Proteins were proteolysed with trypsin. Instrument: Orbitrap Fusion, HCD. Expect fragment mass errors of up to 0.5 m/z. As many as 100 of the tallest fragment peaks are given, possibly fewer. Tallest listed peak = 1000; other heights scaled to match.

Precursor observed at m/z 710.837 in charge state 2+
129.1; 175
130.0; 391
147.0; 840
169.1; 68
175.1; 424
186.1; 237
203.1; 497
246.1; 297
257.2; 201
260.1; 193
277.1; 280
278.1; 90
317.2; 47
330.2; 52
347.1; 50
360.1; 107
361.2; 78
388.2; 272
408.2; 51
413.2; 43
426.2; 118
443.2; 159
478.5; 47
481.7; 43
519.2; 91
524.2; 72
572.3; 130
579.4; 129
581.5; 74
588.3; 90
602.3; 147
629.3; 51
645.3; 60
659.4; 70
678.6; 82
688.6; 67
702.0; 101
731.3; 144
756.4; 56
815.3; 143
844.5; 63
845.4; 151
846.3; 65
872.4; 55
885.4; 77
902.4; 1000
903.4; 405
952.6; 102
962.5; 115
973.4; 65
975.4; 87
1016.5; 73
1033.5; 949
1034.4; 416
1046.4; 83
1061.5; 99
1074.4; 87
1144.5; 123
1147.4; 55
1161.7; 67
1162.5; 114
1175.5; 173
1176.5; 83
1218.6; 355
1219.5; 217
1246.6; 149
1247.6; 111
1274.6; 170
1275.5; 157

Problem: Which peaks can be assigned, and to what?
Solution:
147.0,y1+
246.1,y2+
347.1,y3+
602.3,y5+
731.3,y6+
845.4,y7+
902.4,y8+
1033.5,y9+
1161.7,y10+
581.5,y10++
1218.6,y11+
645.3,y12++
203.1,b2+
260.1,b3+
388.2,b4+
519.2,b5+
975.4,b9+
1074.4,b10+
1175.5,b11+
588.3,b11++
1274.6,b12+
130.0,y1-NH3+
330.2,y3-NH3+
885.4,y8-NH3+
1016.5,y9-NH3+
1144.5,y10-NH3+
572.3,y10-H2O++
175.1,a2+
360.1,a4+
1046.4,a10+
1147.4,a11+
702.0,prec-H2O++
846.3,y7+ isotope
903.4,y8+ isotope
1034.4,y9+ isotope
1176.5,b11+ isotope
1219.5,y11+ isotope
1275.5,b12+ isotope

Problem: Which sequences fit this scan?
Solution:
- MAGQMGNERVTVQ | 0.99

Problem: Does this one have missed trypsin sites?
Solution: n = 1; after R9.